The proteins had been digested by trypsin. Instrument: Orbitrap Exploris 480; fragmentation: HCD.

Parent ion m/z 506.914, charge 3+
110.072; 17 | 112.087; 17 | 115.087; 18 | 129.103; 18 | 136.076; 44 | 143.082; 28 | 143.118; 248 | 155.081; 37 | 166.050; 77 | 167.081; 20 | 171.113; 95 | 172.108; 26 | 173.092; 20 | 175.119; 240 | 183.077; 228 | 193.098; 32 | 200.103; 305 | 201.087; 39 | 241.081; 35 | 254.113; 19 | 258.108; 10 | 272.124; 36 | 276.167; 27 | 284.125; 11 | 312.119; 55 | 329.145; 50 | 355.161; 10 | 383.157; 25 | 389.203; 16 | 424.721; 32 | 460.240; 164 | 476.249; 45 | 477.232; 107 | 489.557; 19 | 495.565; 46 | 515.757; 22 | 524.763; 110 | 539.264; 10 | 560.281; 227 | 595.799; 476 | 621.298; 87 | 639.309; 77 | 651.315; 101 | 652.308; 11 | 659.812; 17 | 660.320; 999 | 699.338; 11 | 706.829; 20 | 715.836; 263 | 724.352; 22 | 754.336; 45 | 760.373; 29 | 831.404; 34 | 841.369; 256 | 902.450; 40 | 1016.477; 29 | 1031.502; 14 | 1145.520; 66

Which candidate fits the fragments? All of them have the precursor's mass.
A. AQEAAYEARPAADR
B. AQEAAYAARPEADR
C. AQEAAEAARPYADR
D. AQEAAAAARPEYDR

AQEAAEAARPYADR, listed as C.

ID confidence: 99%
Fragment ions:
- 112.09: imm. R-NH3
- 115.09: internal AA-CO
- 136.08: imm. Y
- 143.08: internal AA
- 172.11: a2
- 173.09: internal EA-CO
- 175.12: y1
- 183.08: b2-NH3
- 200.10: b2
- 201.09: internal EA
- 254.11: y4-NH3^2+
- 258.11: internal QE
- 272.12: internal EAA
- 312.12: b3-NH3
- 329.15: b3
- 383.16: b4-NH3
- 389.20: y6^2+
- 424.72: y7^2+
- 460.24: y8^2+
- 515.76: y9-H2O^2+
- 524.76: y9^2+
- 560.28: y10^2+
- 595.80: y11^2+
- 621.30: y5
- 651.32: y12-H2O^2+
- 660.32: y12^2+
- 715.84: y13-NH3^2+
- 724.35: y13^2+
- 760.37: y6-NH3
- 831.40: y7-NH3
- 902.45: y8-NH3